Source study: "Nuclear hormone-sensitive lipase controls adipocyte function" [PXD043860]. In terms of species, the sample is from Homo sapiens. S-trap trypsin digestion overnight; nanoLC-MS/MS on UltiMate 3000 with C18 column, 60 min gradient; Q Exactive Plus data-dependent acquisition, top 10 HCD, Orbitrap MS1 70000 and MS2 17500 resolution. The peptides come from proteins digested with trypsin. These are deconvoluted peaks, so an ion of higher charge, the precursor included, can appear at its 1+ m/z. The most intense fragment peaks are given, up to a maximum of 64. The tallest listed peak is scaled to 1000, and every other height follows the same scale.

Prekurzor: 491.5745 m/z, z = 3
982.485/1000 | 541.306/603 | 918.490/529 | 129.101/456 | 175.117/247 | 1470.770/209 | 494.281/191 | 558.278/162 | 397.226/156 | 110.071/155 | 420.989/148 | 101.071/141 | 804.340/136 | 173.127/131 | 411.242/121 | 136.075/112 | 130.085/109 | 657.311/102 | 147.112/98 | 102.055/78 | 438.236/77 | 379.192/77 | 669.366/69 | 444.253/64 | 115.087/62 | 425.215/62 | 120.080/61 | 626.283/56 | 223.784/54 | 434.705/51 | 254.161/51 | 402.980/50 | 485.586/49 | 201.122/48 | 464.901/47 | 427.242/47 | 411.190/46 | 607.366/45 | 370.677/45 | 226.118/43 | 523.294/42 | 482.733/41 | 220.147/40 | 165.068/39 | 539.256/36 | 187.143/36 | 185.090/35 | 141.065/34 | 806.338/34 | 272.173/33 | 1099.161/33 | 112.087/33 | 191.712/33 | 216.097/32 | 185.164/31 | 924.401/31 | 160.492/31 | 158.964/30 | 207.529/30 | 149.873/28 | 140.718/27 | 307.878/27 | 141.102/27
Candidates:
1) RPM(+15.99)QQM(+15.99)QPTAPR (prob. 0.99)
Modified residues: oxidation on M3 and oxidation on M6 | Error: -0.5 ppm | Share of listed intensity explained: 22% | Source protein: RNA-binding protein 33 (RBM33, Q96EV2) | Position in protein: 693-704 | Taxon: Homo sapiens | Precursor neutral mass: 1471.702 Da
Peak labels:
101.071 immonium Q
112.087 immonium R-NH3
175.117 y(1)
254.161 b(2)
272.173 y(2)
444.253 y(4)
523.294 y(5)-H2O
541.306 y(5)
657.311 b(5)
669.366 y(6)
804.340 b(6)